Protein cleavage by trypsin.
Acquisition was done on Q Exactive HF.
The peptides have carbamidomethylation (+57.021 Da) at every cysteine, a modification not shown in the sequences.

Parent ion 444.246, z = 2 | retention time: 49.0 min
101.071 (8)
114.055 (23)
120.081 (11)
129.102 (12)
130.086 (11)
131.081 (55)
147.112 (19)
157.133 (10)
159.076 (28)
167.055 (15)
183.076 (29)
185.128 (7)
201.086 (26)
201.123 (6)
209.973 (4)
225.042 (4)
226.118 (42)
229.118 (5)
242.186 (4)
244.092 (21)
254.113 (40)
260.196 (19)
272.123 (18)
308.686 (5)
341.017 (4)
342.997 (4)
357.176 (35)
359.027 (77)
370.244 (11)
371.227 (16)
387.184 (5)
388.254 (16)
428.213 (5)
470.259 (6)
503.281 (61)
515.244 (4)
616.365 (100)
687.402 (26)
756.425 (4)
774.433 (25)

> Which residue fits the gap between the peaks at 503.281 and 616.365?
The separation is 113.084, consistent with leucine or isoleucine (L/I) at residue mass 113.084.

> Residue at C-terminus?
That is lysine (K).

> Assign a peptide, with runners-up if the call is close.
1) [Acetyl]-ASALDQLK (prob. 0.99)

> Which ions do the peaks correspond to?
mz,ion
616.37,y5
503.28,y4
131.08,internal SA-CO
254.11,b3-H2O
357.18,internal LDQ
183.08,b2-H2O
159.08,internal SA
687.40,y6
201.09,b2
774.43,y7
114.06,b1
244.09,internal DQ
147.11,y1
260.20,y2
272.12,b3
371.23,y3-NH3
388.25,y3
129.10,y1-H2O
370.24,y3-H2O
130.09,y1-NH3
157.13,internal AL-CO
101.07,imm Q
185.13,internal AL
201.12,internal LD-CO
470.26,internal LDQL
428.21,internal ALDQ
229.12,internal LD
308.69,y5(2+)
387.18,internal SALD
756.43,y7-H2O
242.19,y2-H2O

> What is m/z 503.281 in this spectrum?
m/z 503.281 is identified as y4, representing the last 4 residues (DQLK), charge 1+.

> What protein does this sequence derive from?
Transaldolase (LOC116300238, A0A6P8IA19, Actinia tenebrosa), residues 2 to 9.

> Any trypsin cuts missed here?
No missed cleavages.